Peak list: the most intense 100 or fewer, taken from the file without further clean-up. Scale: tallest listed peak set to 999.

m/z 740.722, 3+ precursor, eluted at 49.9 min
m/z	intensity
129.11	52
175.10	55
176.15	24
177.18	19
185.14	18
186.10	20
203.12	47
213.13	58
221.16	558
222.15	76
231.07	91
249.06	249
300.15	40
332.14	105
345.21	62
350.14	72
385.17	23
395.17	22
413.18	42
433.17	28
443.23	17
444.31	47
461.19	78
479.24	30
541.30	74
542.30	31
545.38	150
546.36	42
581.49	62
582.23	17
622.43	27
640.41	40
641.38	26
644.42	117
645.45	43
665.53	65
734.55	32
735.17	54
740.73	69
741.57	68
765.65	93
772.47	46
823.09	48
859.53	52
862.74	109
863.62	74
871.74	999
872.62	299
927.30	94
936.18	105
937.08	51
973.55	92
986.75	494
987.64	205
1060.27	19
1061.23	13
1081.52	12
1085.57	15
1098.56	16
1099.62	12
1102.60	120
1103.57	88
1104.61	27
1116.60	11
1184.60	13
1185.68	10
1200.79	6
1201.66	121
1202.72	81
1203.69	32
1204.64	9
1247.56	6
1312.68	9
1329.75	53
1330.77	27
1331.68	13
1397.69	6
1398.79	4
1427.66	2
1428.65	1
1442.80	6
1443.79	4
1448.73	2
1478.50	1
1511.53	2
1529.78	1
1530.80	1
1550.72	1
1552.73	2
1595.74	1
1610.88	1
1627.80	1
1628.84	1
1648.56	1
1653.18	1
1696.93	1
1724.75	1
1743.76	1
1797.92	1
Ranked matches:
1. TFTEPDSLKVENSQVTVAVR [0.99]
Monoisotopic mass: 2219.1434 Da; Source protein: Kinesin-like protein KIF14 (Kif14, L0N7N1); Precursor neutral mass: 2219.144 Da; Order not shown by the fragments: T1-F2, A18-V19
Marked peaks: 175.10: y1; 345.21: y3; 444.31: y4; 545.38: y5; 644.42: y6; 772.47: y7; 859.53: y8; 973.55: y9; 1102.60: y10; 1201.66: y11; 1329.75: y12; 665.53: y12^2+; 1442.80: y13; 765.65: y14^2+; 823.09: y15^2+; 871.74: y16^2+; 581.49: y16^3+; 936.18: y17^2+; 986.75: y18^2+; 249.06: b2; 350.14: b3; 479.24: b4; 1448.73: b13; 862.74: y16-18^2+; 231.07: b2-18; 332.14: b3-18; 461.19: b4-18; 221.16: a2; 927.30: y17-18^2+ or y17-17^2+; 546.36: y5 isotope; 645.45: y6 isotope; 1103.57: y10 isotope; 1202.72: y11 isotope; 1330.77: y12 isotope; 1443.79: y13 isotope

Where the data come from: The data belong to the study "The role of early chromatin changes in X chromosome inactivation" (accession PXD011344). The analysed material came from Mus musculus. The sample: strain: TX1072 female embryonic stem cell line or derived clone; material: embryonic stem cell nuclear extract; extract: anti-FLAG immunoprecipitation, on-bead digest. The digest was prepared with trypsin. Precursors were fragmented using HCD; instrument: Orbitrap Fusion. Fragment m/z values are accurate only to about 0.5.